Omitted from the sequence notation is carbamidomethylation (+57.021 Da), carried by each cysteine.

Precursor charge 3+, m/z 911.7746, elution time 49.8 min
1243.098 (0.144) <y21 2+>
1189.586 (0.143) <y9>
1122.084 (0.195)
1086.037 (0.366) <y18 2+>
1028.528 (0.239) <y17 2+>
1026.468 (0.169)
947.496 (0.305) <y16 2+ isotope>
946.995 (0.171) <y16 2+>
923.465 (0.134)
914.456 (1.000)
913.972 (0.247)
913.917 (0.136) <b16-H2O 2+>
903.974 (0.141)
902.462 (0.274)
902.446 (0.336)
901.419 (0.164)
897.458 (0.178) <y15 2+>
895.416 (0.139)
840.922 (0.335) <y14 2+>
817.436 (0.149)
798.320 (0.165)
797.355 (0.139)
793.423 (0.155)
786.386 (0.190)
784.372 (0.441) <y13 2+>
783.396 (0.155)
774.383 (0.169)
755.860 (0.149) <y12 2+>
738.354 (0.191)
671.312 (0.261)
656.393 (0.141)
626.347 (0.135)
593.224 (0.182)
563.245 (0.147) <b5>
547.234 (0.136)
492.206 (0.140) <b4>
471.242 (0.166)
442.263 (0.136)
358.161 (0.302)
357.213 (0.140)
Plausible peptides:
  FTDQADYVILGTGYHYQEPQFLK (fairly confident, 90%)
Intensity explained: 34%
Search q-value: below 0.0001
Measured neutral mass: 2732.302 Da
Stretches of unproven order: F1-T2, D3-Q4, T12-Y14, H15-K23

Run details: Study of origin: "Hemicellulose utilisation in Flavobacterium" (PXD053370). Derived from Flavobacterium sp. F52. The sample: strain: DSM2064 (UW101); material: whole cells; medium: minimal A medium with glucose. The digestion used trypsin. Data were collected on Orbitrap Fusion.